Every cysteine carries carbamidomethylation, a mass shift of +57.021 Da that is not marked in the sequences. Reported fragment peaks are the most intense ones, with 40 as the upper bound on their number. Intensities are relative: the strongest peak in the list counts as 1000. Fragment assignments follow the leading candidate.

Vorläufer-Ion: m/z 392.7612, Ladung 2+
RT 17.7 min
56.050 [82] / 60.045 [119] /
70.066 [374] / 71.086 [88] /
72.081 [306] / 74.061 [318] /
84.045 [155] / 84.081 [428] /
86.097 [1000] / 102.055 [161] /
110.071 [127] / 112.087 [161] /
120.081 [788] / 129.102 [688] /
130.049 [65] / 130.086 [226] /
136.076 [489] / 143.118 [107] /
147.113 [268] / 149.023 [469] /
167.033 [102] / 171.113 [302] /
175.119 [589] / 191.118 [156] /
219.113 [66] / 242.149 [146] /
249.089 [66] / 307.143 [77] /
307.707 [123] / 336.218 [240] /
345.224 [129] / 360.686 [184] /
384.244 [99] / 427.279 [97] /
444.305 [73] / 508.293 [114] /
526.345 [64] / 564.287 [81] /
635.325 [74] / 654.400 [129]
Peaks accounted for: {"immonium V": 72.081, "immonium L/I": 86.097, "immonium R-NH3": 112.087, "a2": 143.118, "b2": 171.113, "y1": 175.119, "b3": 242.149, "y5²⁺": 307.707, "y6²⁺": 336.218, "prec-NH3²⁺": 384.244, "y3-NH3": 427.279, "y3": 444.305, "y4-NH3": 526.345, "y6-NH3": 654.400}
Proposed sequence: LGAVIRR (98%)
Elemental formula: C34H65N13O8
Calculated mass: 783.5079 Da
Error: -0.1 ppm
Matched intensity: 37%
Cleavages seen: 5 of 6
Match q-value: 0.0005
From protein: Adenylosuccinate lyase (100124133, A0A7M7LMV5)
Residues: 132-138
Measured neutral mass: 783.508 Da

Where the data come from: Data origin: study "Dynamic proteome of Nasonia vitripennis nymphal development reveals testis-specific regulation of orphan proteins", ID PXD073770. This sample is of Nasonia vitripennis origin. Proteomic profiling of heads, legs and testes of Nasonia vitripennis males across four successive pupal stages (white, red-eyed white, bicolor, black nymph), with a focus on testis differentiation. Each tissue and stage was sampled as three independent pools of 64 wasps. Digestion was done with trypsin. The peptides were measured on Q Exactive HF.